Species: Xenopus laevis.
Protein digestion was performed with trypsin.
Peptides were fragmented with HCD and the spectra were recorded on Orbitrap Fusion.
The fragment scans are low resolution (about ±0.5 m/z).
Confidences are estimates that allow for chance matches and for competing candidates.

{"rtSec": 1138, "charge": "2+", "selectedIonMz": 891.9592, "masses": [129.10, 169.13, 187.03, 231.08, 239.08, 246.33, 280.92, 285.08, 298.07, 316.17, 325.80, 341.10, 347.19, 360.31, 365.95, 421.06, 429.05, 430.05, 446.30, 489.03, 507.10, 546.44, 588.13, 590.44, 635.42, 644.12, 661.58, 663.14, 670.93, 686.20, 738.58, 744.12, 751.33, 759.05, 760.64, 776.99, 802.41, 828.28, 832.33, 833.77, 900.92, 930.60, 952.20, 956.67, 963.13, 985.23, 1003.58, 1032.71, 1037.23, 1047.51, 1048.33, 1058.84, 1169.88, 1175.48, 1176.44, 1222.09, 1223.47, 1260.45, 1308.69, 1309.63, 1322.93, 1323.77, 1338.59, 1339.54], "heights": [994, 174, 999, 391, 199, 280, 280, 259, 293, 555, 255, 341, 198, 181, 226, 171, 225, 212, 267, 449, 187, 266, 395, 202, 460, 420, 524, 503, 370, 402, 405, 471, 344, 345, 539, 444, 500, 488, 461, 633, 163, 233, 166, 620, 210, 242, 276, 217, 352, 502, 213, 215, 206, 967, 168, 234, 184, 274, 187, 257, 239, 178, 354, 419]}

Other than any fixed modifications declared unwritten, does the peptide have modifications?
Negative.

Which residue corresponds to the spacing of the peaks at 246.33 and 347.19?
The two peaks differ by 100.86; this matches threonine (T), residue mass 101.05.

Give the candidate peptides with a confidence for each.
1. TITEYKLNDDDKTVK (99%)

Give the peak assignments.
129.10 y1-H2O
187.03 a2
246.33 y2
298.07 b3-H2O
316.17 b3
347.19 y3
590.44 y5
1047.51 y9
1048.33 y9 isotope
1175.48 y10
1308.69 b11
1338.59 y11

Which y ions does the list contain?
y2, y3, y5, y9, y10 and y11.